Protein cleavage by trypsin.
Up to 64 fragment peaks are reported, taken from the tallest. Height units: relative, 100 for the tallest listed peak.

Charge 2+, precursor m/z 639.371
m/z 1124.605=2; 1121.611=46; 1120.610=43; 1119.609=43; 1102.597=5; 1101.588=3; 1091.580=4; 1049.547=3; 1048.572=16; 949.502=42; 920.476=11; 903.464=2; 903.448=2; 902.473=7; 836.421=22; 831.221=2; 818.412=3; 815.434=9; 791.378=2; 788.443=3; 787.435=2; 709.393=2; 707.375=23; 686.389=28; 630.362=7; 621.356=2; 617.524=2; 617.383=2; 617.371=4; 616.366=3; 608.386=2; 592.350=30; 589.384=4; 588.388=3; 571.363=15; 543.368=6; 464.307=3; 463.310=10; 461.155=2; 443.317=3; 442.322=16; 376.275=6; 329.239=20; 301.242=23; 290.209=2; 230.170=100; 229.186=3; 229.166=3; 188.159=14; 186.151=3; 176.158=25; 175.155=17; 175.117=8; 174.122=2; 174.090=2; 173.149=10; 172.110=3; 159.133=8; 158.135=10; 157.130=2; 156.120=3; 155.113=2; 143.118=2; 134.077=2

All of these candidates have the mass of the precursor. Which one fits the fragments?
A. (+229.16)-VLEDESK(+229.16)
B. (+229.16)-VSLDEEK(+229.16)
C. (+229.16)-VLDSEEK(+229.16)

The answer is A, (+229.16)-VLEDESK(+229.16).

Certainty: secure, 99%
Assignments: whole tag 230.170 | y6 949.502 | y3 592.350 | b4 686.389 | a1 301.242 | y4 707.375 | y5 836.421 | b1 329.239 | b2 442.322 | b3 571.363 | y2 463.310 | b5 815.434 | p-H2O^2 630.362 | b6 902.473 | a3 543.368 | y1 376.275 | y5-H2O 818.412 | a5 787.435